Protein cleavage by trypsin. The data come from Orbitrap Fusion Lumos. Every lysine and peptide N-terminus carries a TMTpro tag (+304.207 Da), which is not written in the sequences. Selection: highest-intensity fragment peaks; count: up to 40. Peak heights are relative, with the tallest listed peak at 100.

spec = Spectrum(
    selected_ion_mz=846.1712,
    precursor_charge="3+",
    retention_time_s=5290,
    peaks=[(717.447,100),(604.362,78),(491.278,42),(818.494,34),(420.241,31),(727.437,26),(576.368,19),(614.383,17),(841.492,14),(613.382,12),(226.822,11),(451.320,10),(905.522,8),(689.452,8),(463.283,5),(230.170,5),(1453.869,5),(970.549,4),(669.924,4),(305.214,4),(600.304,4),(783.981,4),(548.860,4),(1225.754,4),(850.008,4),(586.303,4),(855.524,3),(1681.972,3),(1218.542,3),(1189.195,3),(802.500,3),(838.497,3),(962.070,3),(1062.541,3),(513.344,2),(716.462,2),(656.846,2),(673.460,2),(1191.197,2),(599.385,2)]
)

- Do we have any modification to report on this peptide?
  No, none to report.

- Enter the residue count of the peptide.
  The peptide has 17 residues.

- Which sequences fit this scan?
  IRVPAALAELDLDQLYK, confident, 99%

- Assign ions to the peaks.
  cleaved tag 305.214 | y1+ 451.320 | b7++ 513.344 | b8++ 548.860 | b9++ 613.382 | y2+ 614.383 | b10++ 669.924 | b3+ 673.460 | b11++ 727.437 | b12++ 783.981 | y4-NH3+ 838.497 | b13++ 841.492 | y4+ 855.524 | b14++ 905.522 | b15++ 962.070 | y5+ 970.549 | b9+ 1225.754 | b11+ 1453.869 | b13+ 1681.972

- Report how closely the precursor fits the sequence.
  m/z (calc) = 846.1713; error = -0.2 ppm.

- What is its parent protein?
  Phenylalanine--tRNA ligase beta subunit (pheT, Q6MMJ1), residues 692 to 708.

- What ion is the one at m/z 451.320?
  m/z 451.320 is labelled y1+, which refers to the last residue (K), charge 1+.